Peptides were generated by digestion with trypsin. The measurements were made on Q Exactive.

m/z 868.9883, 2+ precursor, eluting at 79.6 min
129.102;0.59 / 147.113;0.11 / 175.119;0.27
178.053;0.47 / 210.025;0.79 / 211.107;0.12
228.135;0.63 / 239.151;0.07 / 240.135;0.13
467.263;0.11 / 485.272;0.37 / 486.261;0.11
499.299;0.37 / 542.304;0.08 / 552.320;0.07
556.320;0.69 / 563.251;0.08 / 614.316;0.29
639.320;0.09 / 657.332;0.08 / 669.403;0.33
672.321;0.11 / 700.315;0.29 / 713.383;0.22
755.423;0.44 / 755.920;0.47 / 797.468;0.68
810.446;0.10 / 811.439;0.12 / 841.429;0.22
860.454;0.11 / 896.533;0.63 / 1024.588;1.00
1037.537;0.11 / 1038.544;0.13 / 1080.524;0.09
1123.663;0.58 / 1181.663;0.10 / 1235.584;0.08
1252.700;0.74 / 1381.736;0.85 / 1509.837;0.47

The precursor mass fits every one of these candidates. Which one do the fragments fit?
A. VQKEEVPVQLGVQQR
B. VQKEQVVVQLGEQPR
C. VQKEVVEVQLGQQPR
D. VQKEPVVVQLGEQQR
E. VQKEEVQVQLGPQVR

Choice E, VQKEEVQVQLGPQVR.

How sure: confident
Assigned peaks: y1 at 175.119; b2-NH3 at 211.107; b2 at 228.135; b4-H2O at 467.263; b4 at 485.272; y4 at 499.299; y5 at 556.320; b5 at 614.316; y6 at 669.403; b6 at 713.383; y13²⁺ at 755.423; y13²⁺ M+1 at 755.920; y7 at 797.468; y14-H2O²⁺ at 810.446; y8 at 896.533; y9 at 1024.588; y10 at 1123.663; b10 at 1181.663; y11 at 1252.700; y12 at 1381.736; y13 at 1509.837